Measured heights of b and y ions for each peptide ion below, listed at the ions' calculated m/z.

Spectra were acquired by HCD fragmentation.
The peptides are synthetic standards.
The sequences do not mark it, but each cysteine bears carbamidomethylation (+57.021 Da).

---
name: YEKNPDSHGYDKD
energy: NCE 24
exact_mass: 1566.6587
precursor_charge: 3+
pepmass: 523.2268
mz: [134.045, 262.140, 293.113, 367.659, 374.169, 411.175, 421.208, 486.215, 517.215, 535.251, 574.236, 597.251, 638.284, 653.770, 702.805, 717.818, 734.310, 747.331, 821.342, 1033.422]
intensity: [11, 13, 27, 14, 5, 91, 6, 12, 100, 22, 29, 26, 94, 30, 17, 12, 5, 36, 6, 7]
label: ["y(1)", "y(2)", "b(2)", "y(6) 2+", "b(6) 2+", "y(7) 2+", "b(3)", "b(8) 2+", "y(9) 2+", "b(4)", "y(10) 2+", "y(5)", "y(11) 2+", "b(11) 2+", "y(12) 2+", "b(12) 2+", "y(6)", "b(6)", "y(7)", "y(9)"]

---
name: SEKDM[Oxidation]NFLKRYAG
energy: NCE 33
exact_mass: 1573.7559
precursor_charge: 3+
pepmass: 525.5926
mz: [147.076, 217.082, 297.672, 304.123, 310.140, 345.177, 354.214, 361.145, 427.748, 434.679, 460.204, 466.241, 484.769, 558.287, 594.336, 615.800, 633.319, 679.848, 707.420, 721.282, 744.369, 854.488, 868.351, 968.531, 1115.567, 1230.594]
intensity: [3, 42, 6, 2, 3, 1, 10, 5, 12, 4, 11, 28, 10, 22, 73, 57, 1, 100, 40, 13, 8, 8, 4, 5, 1, 2]
label: ["y(2)", "b(2)", "y(5) 2+", "b(5) 2+", "y(3)", "b(3)", "y(6) 2+", "b(6) 2+", "y(7) 2+", "b(7) 2+", "b(4)", "y(4)", "y(8) 2+", "y(9) 2+", "y(5)", "y(10) 2+", "b(10) 2+", "y(11) 2+", "y(6)", "b(6)", "y(12) 2+", "y(7)", "b(7)", "y(8)", "y(9)", "y(10)"]

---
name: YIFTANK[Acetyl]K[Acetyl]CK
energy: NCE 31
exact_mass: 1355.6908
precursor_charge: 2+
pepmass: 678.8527
mz: [147.113, 277.155, 307.143, 381.202, 416.721, 424.223, 467.245, 477.249, 525.271, 540.779, 647.354, 761.397, 832.435, 933.482, 1080.551, 1193.635]
intensity: [5, 55, 13, 2, 4, 5, 5, 28, 2, 12, 17, 37, 54, 62, 100, 4]
label: ["y(1)", "b(2)", "y(2)", "y(5) 2+", "y(6) 2+", "b(3)", "y(7) 2+", "y(3)", "b(4)", "y(8) 2+", "y(4)", "y(5)", "y(6)", "y(7)", "y(8)", "y(9)"]

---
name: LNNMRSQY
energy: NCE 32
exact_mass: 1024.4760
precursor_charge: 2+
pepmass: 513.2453
mz: [182.081, 228.134, 342.177, 358.679, 397.172, 473.218, 553.273, 629.319, 684.313, 716.351, 798.356, 844.409, 912.399]
intensity: [22, 29, 6, 3, 2, 1, 21, 6, 29, 6, 100, 10, 79]
label: ["y(1)", "b(2)", "b(3)", "b(6) 2+", "y(3)", "b(4)", "y(4)", "b(5)", "y(5)", "b(6)", "y(6)", "b(7)", "y(7)"]

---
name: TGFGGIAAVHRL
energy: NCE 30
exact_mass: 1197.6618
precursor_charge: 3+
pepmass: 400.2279
mz: [159.076, 213.135, 262.669, 288.203, 298.187, 333.706, 390.248, 418.759, 425.262, 447.269, 520.804, 524.330, 533.272, 549.314, 595.367, 666.405, 779.489, 836.510, 893.532]
intensity: [29, 7, 10, 13, 9, 28, 3, 8, 53, 25, 6, 43, 2, 4, 69, 100, 5, 9, 25]
label: ["b(2)", "y(3) 2+", "y(4) 2+", "y(2)", "y(5) 2+", "y(6) 2+", "y(7) 2+", "y(8) 2+", "y(3)", "y(9) 2+", "y(10) 2+", "y(4)", "b(6)", "y(11) 2+", "y(5)", "y(6)", "y(7)", "y(8)", "y(9)"]

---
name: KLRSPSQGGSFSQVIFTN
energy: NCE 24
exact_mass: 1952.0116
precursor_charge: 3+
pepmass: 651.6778
mz: [133.061, 234.108, 381.177, 494.261, 499.773, 573.307, 593.329, 616.823, 680.852, 721.388, 730.386, 786.928, 797.463, 860.462, 910.986]
intensity: [30, 48, 25, 3, 2, 3, 2, 2, 26, 3, 73, 100, 1, 70, 27]
label: ["y(1)", "y(2)", "y(3)", "y(4)", "b(10) 2+", "b(11) 2+", "y(5)", "b(12) 2+", "b(13) 2+", "y(6)", "b(14) 2+", "b(15) 2+", "b(7)", "b(16) 2+", "b(17) 2+"]